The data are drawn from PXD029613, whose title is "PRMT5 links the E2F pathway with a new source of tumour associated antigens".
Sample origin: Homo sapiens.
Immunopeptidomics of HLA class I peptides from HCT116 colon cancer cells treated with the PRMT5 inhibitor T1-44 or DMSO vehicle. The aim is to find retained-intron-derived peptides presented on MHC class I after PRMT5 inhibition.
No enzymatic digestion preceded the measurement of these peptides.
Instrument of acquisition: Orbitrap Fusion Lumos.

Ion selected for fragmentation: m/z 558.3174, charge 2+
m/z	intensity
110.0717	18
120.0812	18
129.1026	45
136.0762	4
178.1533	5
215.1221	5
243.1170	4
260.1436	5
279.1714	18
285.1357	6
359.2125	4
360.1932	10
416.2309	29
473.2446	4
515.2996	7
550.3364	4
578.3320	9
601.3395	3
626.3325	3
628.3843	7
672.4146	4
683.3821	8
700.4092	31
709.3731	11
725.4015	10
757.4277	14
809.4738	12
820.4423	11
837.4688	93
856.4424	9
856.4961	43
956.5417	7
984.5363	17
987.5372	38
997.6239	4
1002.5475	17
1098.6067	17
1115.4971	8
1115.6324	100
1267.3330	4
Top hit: KMVELVHFL [99%]
Elemental formula: C53H86N12O12S; Explained intensity: 75%; Cleavages seen: 8 of 8; Species: Homo sapiens; Neutral mass: 1114.620 Da; Residues whose order the peaks leave open: none
Labelled peaks: imm(H) 110.0717, imm(F) 120.0812, b2-17 243.1170, b2 260.1436, y2 279.1714, internal-HF 285.1357, b3 359.2125, y3 416.2309, internal-MVEL 473.2446, y4 515.2996, b5 601.3395, y5 628.3843, a6 672.4146, b6-17 683.3821, b6 700.4092, y6 757.4277, a7 809.4738, b7-17 820.4423, b7 837.4688, y7 856.4961, a8 956.5417, b8 984.5363, y8 987.5372, parent 1115.6324